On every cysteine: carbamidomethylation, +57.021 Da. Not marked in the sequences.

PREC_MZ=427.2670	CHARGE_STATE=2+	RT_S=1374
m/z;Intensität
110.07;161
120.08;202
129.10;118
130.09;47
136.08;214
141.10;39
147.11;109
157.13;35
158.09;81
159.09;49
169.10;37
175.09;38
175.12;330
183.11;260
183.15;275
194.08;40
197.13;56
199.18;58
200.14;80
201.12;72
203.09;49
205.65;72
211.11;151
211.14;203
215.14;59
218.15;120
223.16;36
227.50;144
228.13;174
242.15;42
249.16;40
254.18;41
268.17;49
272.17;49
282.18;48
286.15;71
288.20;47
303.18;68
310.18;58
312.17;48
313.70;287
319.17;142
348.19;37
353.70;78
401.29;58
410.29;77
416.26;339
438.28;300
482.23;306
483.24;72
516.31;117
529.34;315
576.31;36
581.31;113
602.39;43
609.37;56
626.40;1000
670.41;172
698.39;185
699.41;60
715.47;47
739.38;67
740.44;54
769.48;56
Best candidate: LNPLIQR
Estimated probability: 0.99
Lower-ranked matches: -
Modifications: none
Chemical formula: C38H68N12O10
Theoretical neutral mass: 852.5181 Da
Error: +1.5 ppm
Intensity explained: 38%
Bond coverage: 6 of 6
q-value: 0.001
Observed mass: 852.519 Da
Fragment matches: 626.40 -> y5+; 416.26 -> y3+; 175.12 -> y1+; 529.34 -> y4+; 313.70 -> y5++; 228.13 -> b2+; 211.11 -> b2-NH3+; 158.09 -> y1-NH3+; 200.14 -> a2+; 286.15 -> y2-NH3+; 303.18 -> y2+; 609.37 -> y5-NH3+; 740.44 -> y6+

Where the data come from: The analysed material came from Bos taurus. Experimental condition: strain: Holstein; material: rumen epithelium. Peptides were produced with trypsin as the protease. MS2 spectra: HCD, acquired on Q Exactive HF.